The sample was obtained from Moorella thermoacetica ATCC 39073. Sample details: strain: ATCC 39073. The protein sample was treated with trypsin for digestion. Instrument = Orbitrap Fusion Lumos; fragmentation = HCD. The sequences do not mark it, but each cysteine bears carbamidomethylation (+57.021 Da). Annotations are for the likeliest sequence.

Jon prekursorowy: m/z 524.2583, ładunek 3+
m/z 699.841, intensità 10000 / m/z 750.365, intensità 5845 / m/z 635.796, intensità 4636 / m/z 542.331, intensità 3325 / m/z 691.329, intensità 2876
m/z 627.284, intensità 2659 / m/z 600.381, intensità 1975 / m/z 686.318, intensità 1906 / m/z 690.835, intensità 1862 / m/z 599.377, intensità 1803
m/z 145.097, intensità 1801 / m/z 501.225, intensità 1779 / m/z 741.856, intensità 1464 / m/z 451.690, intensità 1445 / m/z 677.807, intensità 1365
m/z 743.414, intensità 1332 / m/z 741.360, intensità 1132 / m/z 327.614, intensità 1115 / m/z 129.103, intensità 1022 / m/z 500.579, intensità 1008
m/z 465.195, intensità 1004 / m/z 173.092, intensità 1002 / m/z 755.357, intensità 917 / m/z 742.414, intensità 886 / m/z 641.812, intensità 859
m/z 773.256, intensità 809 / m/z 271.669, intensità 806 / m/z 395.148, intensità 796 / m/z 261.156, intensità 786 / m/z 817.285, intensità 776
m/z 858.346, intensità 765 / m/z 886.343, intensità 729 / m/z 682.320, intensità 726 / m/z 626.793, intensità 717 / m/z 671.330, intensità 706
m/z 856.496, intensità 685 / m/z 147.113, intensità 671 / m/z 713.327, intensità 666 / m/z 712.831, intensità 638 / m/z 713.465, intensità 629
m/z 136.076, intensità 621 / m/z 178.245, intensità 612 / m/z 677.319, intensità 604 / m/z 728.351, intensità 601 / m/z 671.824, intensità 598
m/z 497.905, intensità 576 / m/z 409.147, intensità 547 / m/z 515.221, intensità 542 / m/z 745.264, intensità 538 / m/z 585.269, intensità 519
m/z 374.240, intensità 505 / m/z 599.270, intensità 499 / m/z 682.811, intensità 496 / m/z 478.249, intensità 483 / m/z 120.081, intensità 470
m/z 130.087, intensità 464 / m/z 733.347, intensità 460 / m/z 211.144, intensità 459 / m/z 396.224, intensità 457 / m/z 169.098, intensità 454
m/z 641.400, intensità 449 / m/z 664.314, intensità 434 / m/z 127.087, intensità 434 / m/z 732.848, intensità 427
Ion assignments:
ion	m/z
y1-H2O	129.103
y1-NH3	130.087
imm. Y	136.076
a2	145.097
y1	147.113
int. PA	169.098
b2	173.092
y2	261.156
y5++	271.669
y3	374.240
int. PALN	396.224
y13+++	500.579
y5	542.331
y6	641.400
y11++	671.330
y12-H2O++	690.835
y12-NH3++	691.329
y12++	699.841
y13-H2O++	741.360
y13-NH3++	741.856
y13++	750.365
b7	817.285
First choice: ATGAWEYIVPALNK with a calcium ion in place of two protons (+37.947 Da); the site is not settled (0.90)
Neutral mass: 1569.753 Da